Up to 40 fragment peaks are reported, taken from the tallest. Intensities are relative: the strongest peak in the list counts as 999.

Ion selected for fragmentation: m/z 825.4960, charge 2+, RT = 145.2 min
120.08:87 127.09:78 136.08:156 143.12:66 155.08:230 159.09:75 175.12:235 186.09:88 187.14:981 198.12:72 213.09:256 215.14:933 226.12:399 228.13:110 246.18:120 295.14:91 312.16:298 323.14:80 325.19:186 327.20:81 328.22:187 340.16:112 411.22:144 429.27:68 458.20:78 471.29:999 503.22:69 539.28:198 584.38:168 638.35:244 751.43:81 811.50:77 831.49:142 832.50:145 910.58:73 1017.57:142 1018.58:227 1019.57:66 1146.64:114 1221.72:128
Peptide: TLLTPDVVQVIPQVK (confidence 0.99)
Monoisotopic mass: 1648.9764 Da; Precursor mass error: +0.7 ppm; Explained intensity: 69%; Backbone bonds with an ion: 8 of 14; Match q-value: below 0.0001; Source protein: PTS system EIIA component (PMI1777, B4EZE5); Organism: Proteus mirabilis; Order not fixed by the main ion series: T1-L2, P5-V7, Q9-V10, P12-Q13, V14-K15
Explained peaks: 471.29 y4, 187.14 a2, 215.14 b2, 226.12 int PQ, 312.16 int PDV, 213.09 int PD, 638.35 int PDVVQV, 539.28 int PDVVQ, 328.22 b3, 325.19 int PQV, 584.38 y5, 1221.72 y11, 246.18 y2, 228.13 int VQ, 327.20 int VVQ, 811.50 y7, 910.58 y8, 198.12 int PQ-CO, 429.27 b4

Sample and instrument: The study covers Candida albicans and Proteus mirabilis HI4320. Digestion: trypsin. Spectra were acquired on Q Exactive HF.